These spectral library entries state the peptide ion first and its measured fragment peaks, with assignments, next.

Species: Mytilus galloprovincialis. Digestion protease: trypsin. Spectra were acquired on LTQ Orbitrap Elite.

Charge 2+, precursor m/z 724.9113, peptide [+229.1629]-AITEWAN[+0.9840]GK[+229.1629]
(110.0714,5)
(120.0808,5)
(132.1414,4)
(136.0760,2)
(155.1257,2)
(159.0917,2) [immonium W]
(173.1489,2)
(175.1188,4)
(175.1565,2)
(186.1527,2)
(188.1594,7)
(229.1666,3)
(230.1702,60) [whole tag]
(248.1818,2)
(251.2474,71)
(257.2549,81)
(259.2622,7)
(261.2685,100)
(273.2122,20) [a1]
(300.2218,2)
(301.2073,40) [b1]
(313.2429,2)
(326.1708,2)
(343.2547,2)
(351.3114,5)
(376.2758,12) [y1]
(386.2958,9) [a2]
(414.2912,13) [b2]
(433.2969,55) [y2]
(471.3138,4)
(479.8689,2)
(487.3430,2) [a3]
(515.3381,11) [b3]
(548.3235,29) [y3]
(600.3569,2)
(616.3872,10) [a4]
(618.3561,2)
(619.3601,19) [y4]
(626.3688,3) [b4-H2O]
(637.1106,3)
(644.3824,36) [b4]
(647.7673,2)
(711.7767,2)
(757.8561,2)
(761.8727,2)
(774.6533,2)
(802.4639,4) [a5]
(805.4413,14) [y5]
(830.4585,18) [b5]
(831.1328,2)
(901.4967,10) [b6]
(919.5068,2)
(934.4818,5) [y6]
(1016.5261,21) [b7]
(1028.6294,2)
(1035.5330,16) [y7]
(1052.5846,2)
(1091.5536,3)
(1148.6089,5) [y8]
(1173.8193,2)
(1219.6470,2)
(1290.6885,7)
(1291.6917,32)
(1294.6910,12)
Confidence in the match: confident, 99%

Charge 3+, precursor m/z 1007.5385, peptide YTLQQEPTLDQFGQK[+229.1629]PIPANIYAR
(101.0703,13) [immonium Q]
(136.0757,25) [immonium Y]
(146.0927,4)
(171.1129,6) [int. PT-CO]
(175.1188,10) [y1]
(181.0971,7) [int. PT-H2O]
(187.1443,10) [int. TL-CO]
(192.1018,11)
(199.1076,7) [int. PT]
(212.1024,6)
(215.1387,7) [int. TL]
(230.0818,5)
(230.1136,4) [int. QE-CO]
(230.1701,39) [whole tag]
(237.1234,24) [a2]
(239.1137,6)
(240.0982,10) [int. QE-H2O]
(241.0821,3)
(242.1499,18) [int. LQ]
(246.1569,4) [y2]
(247.1080,28) [b2-H2O]
(253.2418,34)
(255.2610,46)
(257.1241,9) [int. QQ]
(258.1088,8) [int. QE]
(261.2688,53)
(265.1182,21) [b2]
(283.1403,9) [int. PAN]
(343.1975,6) [int. TLQ]
(360.1921,16) [b3-H2O]
(368.1581,4) [int. QQE-H2O]
(369.1413,4)
(386.1666,4) [int. QQE]
(395.2292,5)
(409.2203,6) [y3]
(427.2184,13) [int. PTLD]
(543.3467,4) [int. GQK[+229.1629]]
(555.2759,3) [int. PTLDQ]
(636.3468,3) [y5]
(707.3853,4) [y6]
(787.4098,4) [y7-NH3]
(791.4424,7)
(804.4371,66) [y7]
(1014.5732,100) [y9]
(1185.1394,3) [y19-H2O++]
(1194.6466,4)
(1216.6887,6)
(1244.6873,11)
(1341.7329,4)
(1371.8381,18) [y10]
(1400.7795,4)
(1454.8076,6)
(1499.8748,5) [y11]
(1539.8647,4)
(1556.9114,36) [y12]
(1659.8918,3)
(1674.8977,12)
(1676.9008,7)
(1703.9771,20) [y13]
(1792.9413,3)
(1831.0210,9)
(1833.0272,13)
(1947.0491,9) [y15]
(2258.2542,28) [y18]
Confidence in the match: confident, 99%

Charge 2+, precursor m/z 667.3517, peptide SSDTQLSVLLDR
(101.0708,8) [immonium Q]
(102.0551,8)
(136.0759,5)
(147.0764,9) [a2]
(157.0606,13) [b2-H2O]
(158.0921,5) [y1-NH3]
(166.1562,5)
(175.0711,15) [b2]
(175.1189,43) [y1]
(176.0308,4)
(189.0873,7) [int. DT-CO]
(195.0760,6)
(199.0720,8) [int. DT-H2O]
(203.0662,7) [int. SD]
(217.0824,9) [int. DT]
(230.1135,9) [int. TQ]
(240.0970,4)
(253.2425,7)
(255.2610,7)
(272.0874,21) [b3-H2O]
(273.1205,16) [y2-NH3]
(290.0990,10) [b3]
(290.1466,6) [y2]
(300.1923,13) [int. LSV]
(327.1305,7)
(344.9718,4)
(373.1362,11) [b4-H2O]
(376.2777,4)
(381.1375,5)
(386.2032,10) [y3-NH3]
(391.1464,9) [b4]
(400.9761,5)
(403.2307,12) [y3]
(423.3328,5)
(424.4095,5)
(429.0899,7)
(478.3684,5)
(516.3145,25) [y4]
(518.4937,5)
(563.9934,5)
(564.4086,5)
(597.3971,5)
(615.3843,16) [y5]
(620.6725,6)
(659.6580,6)
(676.8272,6)
(702.4142,94) [y6]
(718.1469,8)
(779.7899,6)
(811.2057,8)
(815.4980,100) [y7]
(821.1495,6)
(826.9713,6)
(926.5320,15) [y8-NH3]
(943.5552,33) [y8]
(1044.6000,21) [y9]
(1055.2511,7)
(1103.6385,7)
(1154.4298,6)
(1170.2811,9)
(1173.4329,10)
(1192.4143,7)
(1206.0714,7)
(1257.1361,8)
Confidence in the match: confident, 99%

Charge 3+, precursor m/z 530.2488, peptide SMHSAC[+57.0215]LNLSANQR
(110.0710,69) [immonium H]
(159.8105,10)
(175.1188,22) [y1]
(176.3725,8)
(176.3802,8)
(178.2477,10)
(213.9693,8)
(225.0978,10)
(228.9034,8)
(230.1703,41)
(248.1813,13)
(253.2417,83)
(257.2552,83)
(259.2745,98)
(261.6124,8)
(268.9168,8)
(272.1706,8)
(294.5012,8)
(311.3298,8)
(324.4655,8)
(356.1387,10) [b3]
(373.5973,9)
(376.2745,22)
(389.0981,9)
(417.2209,8) [y3]
(419.0211,8)
(433.2948,15)
(443.1717,16) [b4]
(477.3233,27)
(488.2571,37) [y4]
(496.1982,34) [b5-H2O]
(514.2097,15) [b5]
(545.3438,21)
(548.3604,31)
(564.5270,9)
(569.6631,11)
(575.2906,100) [y5]
(597.1025,14)
(612.1670,16)
(647.4261,24)
(658.4174,16)
(666.4663,14)
(674.2382,44) [b6]
(686.4133,19)
(688.3739,45) [y6]
(750.2941,16)
(765.4725,12)
(801.8729,10)
(830.6665,12)
(831.7195,11)
(832.1727,11)
(895.9981,13)
(913.5369,23)
(924.9673,12)
(932.2189,13)
(941.5317,16)
(1090.6251,13)
(1143.1693,14)
(1257.0823,15)
(1282.9763,14)
(1354.2953,15)
(1363.4902,17)
(1479.3516,16)
(1602.7380,15)
Confidence in the match: confident, 99%